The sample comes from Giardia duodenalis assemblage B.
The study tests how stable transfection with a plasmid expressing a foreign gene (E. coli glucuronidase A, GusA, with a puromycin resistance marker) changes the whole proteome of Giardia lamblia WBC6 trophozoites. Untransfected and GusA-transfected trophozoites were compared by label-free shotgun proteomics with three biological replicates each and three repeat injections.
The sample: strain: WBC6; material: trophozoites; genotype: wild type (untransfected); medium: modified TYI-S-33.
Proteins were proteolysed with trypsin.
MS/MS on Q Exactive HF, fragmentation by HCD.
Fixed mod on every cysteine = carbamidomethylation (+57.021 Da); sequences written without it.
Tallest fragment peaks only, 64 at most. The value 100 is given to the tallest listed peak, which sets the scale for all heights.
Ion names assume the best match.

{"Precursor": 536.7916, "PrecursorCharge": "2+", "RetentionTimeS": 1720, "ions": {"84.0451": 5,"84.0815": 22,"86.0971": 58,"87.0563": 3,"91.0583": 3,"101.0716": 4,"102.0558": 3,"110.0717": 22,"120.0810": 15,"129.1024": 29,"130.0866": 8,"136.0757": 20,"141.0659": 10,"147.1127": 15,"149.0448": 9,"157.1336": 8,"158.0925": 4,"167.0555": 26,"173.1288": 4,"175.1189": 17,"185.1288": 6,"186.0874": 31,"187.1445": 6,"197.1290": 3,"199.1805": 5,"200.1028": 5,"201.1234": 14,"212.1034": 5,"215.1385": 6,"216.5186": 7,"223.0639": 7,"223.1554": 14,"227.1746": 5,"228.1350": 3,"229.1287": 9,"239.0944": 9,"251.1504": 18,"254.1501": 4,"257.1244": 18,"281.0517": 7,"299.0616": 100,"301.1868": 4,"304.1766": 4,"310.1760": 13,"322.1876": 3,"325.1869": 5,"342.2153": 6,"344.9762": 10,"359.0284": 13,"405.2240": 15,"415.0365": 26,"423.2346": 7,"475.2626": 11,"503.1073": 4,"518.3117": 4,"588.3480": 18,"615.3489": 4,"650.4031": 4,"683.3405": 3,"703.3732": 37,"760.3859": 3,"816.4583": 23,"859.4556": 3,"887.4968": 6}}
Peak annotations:
* 175.1189 = y1
* 475.2626 = y4
* 588.3480 = y5
* 703.3732 = y6
* 816.4583 = y7
* 887.4968 = y8
* 186.0874 = b3
* 257.1244 = b4
* 87.0563 = a2
* 158.0925 = a3
* 229.1287 = a4
* 200.1028 = internal GAA
* 86.0971 = Imm-L/I
Peptide: GGAALDLSNVR
ID confidence: very strong
PTMs: none
Formula: C44H77N15O16
Mass error: +1.3 ppm
Cleavages seen: 6 of 10
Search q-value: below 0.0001
Source protein: Dynein heavy chain/ gamma chain/ flagellar outer arm (QR46_1242, A0A132NXF1)
Position in protein: 1902-1912
Taxon: Giardia duodenalis
Observed mass: 1071.569 Da
Stretches of unproven order: G1-A3, S8-V10